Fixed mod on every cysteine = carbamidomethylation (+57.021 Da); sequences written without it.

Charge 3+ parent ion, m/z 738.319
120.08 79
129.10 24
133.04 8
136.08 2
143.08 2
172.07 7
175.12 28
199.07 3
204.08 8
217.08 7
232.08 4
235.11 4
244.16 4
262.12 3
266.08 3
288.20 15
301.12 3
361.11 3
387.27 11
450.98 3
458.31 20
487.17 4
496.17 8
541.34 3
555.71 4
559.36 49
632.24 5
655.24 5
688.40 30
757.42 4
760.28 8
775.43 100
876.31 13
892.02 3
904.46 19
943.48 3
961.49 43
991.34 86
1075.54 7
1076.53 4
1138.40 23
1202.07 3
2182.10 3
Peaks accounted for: y1+ at 175.12 | y2+ at 288.20 | y3+ at 387.27 | y4+ at 458.31 | y5+ at 559.36 | y6+ at 688.40 | y7+ at 775.43 | y8+ at 904.46 | y9+ at 961.49 | y10+ at 1075.54 | b2+ at 232.08 | b3+ at 361.11 | b5+ at 632.24 | b7+ at 876.31 | b8+ at 991.34 | b8++ at 496.17 | b9+ at 1138.40 | b11++ at 655.24 | y5-H2O+ at 541.34 | y7-H2O+ at 757.42 | y9-H2O+ at 943.48 | b8-H2O++ at 487.17 | a1+ at 133.04 | a2+ at 204.08 | internal-NG at 172.07 | internal-ES-H2O at 199.07 | internal-ES at 217.08 | internal-FN at 262.12 | internal-NGE at 301.12 | F immonium at 120.08
Rank 1: CAERDEDDFNGESETAVLR
Assignment confidence: confident
Modified residues: only the fixed ones
Chemical formula: C88H137N27O38S
Theoretical neutral mass: 2211.9339 Da
Matched intensity: 90%
From protein: Uncharacterized protein (LOC100827723, I1IQE0)
Protein positions: 124-142
Species: Brachypodium distachyon

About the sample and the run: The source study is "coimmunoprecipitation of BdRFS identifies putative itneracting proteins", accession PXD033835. Sample organism: Brachypodium distachyon. Sample conditions: material: leaf; health: healthy; extract: co-immunoprecipitation eluate, in-gel trypsin digest. Proteolysis was carried out with trypsin. The measurements were made on Q Exactive HF. The peak lists were processed by MaxQuant, which moves fragments of known charge to their 1+ m/z.